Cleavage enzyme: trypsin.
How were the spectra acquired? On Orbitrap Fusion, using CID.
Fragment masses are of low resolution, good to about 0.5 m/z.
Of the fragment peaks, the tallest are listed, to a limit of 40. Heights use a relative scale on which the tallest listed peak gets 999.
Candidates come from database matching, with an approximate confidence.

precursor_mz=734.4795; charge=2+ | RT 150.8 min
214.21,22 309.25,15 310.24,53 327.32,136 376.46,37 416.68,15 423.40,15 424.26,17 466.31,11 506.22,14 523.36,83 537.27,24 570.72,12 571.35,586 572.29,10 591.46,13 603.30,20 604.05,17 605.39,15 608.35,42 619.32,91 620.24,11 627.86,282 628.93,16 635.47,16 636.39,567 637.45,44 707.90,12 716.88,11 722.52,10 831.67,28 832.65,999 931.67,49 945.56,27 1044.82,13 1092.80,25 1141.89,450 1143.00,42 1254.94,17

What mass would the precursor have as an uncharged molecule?
1466.944 Da, from (m/z − 1.00728) × 2.

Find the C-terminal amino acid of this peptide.
That is lysine (K).

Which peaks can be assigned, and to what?
y5 832.65
y8++ 571.35
b6 or y3 636.39
y8 1141.89
y9++ 627.86
b3 327.32
y2 523.36
b3-NH3 310.24
y6 931.67
y8 iso1 1143.00
y1 376.46
b9 945.56
b10 1092.80
b2 214.21
b3-H2O 309.25

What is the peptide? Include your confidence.
NVLPLVPVLFK(+229.16)
ID confidence: 99%

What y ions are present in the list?
y1, y2, y5, y6, y8 and y9.

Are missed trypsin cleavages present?
Zero missed sites.

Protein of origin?
AP-3 complex subunit delta (PAPYR_1973, A0ABQ9YMM5), residues 243 to 253.

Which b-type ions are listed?
b2, b3, b9 and b10.